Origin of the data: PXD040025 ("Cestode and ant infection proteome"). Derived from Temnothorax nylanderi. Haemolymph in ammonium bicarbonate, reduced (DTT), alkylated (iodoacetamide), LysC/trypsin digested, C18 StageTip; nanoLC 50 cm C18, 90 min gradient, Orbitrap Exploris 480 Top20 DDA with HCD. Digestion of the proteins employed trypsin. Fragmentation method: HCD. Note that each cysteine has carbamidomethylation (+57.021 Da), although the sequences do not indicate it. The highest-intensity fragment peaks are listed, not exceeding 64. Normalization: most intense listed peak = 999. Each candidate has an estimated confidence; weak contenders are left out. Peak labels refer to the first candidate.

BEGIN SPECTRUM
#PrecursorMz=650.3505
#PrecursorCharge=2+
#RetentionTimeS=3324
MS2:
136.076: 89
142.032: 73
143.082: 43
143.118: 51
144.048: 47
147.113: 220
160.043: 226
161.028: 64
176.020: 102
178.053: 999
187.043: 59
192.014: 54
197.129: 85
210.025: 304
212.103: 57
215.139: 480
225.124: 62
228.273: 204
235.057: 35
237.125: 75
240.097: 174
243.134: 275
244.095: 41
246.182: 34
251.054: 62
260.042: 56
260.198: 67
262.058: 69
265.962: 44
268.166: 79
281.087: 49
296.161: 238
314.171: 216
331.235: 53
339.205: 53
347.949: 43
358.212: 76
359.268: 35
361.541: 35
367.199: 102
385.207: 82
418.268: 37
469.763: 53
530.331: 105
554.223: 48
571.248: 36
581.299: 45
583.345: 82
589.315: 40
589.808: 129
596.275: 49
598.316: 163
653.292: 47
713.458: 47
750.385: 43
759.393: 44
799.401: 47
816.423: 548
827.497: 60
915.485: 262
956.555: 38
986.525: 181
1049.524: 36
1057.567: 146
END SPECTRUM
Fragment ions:
- 147.113: y1
- 246.182: y2
- 359.268: y3
- 530.331: y5
- 759.393: y7
- 816.423: y8
- 915.485: y9
- 986.525: y10
- 1057.567: y11
- 243.134: b2
- 314.171: b3
- 385.207: b4
- 799.401: y8-NH3
- 225.124: b2-H2O
- 296.161: b3-H2O
- 367.199: b4-H2O
- 215.139: a2
- 143.082: internal-AA
Ranked matches:
- ELAAVGNDGNIVK	secure, 99%
Mods: none; Elemental formula: C55H94N16O20; Matched intensity: 42%; Bond coverage: 9 of 12; Protein match: Protein spaetzle (DBV15_03948, A0A4S2JAS5); Position in protein: 287-299; Neutral mass: 1298.686 Da